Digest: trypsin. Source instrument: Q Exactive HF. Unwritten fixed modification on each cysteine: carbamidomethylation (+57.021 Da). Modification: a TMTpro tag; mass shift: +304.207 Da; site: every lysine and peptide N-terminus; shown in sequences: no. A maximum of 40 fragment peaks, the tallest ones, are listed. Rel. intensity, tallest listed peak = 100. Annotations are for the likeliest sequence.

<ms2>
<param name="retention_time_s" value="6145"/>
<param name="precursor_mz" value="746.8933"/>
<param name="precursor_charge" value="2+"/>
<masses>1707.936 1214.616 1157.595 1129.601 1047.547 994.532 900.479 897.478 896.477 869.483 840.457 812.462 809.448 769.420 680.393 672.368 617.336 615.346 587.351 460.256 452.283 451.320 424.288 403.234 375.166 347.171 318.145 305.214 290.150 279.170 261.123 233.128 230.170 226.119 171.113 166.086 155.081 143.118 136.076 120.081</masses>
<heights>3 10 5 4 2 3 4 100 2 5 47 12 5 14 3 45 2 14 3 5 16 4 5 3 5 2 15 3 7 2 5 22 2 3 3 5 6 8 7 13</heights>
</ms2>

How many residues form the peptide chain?
The peptide has 11 residues.

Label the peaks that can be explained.
166.086 -> y1; 279.170 -> y2; 452.283 -> b1; 615.346 -> b2; 672.368 -> b3; 769.420 -> b4; 840.457 -> b5; 897.478 -> b6; 994.532 -> b7; 1157.595 -> b8; 1214.616 -> b9; 424.288 -> a1; 587.351 -> a2; 812.462 -> a5; 869.483 -> a6; 1129.601 -> a8; 143.118 -> int. GI-CO; 155.081 -> int. GP; 171.113 -> int. GI; 226.119 -> int. GPA; 233.128 -> int. PY-CO; 261.123 -> int. PY; 318.145 -> int. YGP; 375.166 -> int. GPYG; 120.081 -> imm. F; 136.076 -> imm. Y; 305.214 -> whole tag

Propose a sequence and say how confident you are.
FYGPAGPYGIF - confident

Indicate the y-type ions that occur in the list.
y1 and y2.